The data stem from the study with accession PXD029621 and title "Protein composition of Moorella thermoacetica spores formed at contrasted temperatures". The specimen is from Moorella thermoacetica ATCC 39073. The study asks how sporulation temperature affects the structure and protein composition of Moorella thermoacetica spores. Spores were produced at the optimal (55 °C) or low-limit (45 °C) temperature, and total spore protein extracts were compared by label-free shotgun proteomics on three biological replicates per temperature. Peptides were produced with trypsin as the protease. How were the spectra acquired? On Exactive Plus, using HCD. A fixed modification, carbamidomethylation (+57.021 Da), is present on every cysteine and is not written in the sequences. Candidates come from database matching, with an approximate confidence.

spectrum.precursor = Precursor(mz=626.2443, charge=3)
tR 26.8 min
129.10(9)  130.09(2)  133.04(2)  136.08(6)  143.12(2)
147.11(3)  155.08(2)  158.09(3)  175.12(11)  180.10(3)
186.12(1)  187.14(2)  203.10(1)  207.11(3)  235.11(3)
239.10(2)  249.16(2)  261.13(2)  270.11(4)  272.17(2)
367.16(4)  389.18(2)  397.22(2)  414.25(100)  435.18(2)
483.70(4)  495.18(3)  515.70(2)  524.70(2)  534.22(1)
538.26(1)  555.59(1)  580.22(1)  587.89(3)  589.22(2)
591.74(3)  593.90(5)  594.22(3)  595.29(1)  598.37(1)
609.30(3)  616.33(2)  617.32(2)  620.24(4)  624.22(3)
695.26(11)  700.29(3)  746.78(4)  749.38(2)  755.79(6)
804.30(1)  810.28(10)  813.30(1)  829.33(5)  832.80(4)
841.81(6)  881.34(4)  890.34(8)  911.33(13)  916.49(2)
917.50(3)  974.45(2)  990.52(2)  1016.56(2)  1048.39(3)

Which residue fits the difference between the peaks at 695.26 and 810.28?
Gap 115.02: aspartate (D), residue mass 115.03.

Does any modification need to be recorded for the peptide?
No modification to report.

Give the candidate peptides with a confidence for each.
PPGDFGEEHTDAECCR (prob. 99%)

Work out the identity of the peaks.
175.12 [y(1)], 495.18 [y(3)], 624.22 [y(4)], 695.26 [y(5)], 810.28 [y(6)], 911.33 [y(7)], 1048.39 [y(8)], 524.70 [y(8)++], 589.22 [y(9)++], 755.79 [y(12)++], 813.30 [y(13)++], 841.81 [y(14)++], 890.34 [y(15)++], 593.90 [y(15)+++], 367.16 [b(4)], 700.29 [b(7)], 829.33 [b(8)], 483.70 [b(9)++], 534.22 [b(10)++], 591.74 [b(11)++], 158.09 [y(1)-NH3], 515.70 [y(8)-H2O++], 580.22 [y(9)-H2O++], 746.78 [y(12)-H2O++], 804.30 [y(13)-H2O++], 832.80 [y(14)-H2O++], 881.34 [y(15)-H2O++], 620.24 [precursor-H2O+++], 270.11 [internal PGD], 133.04 [immonium C(cam)]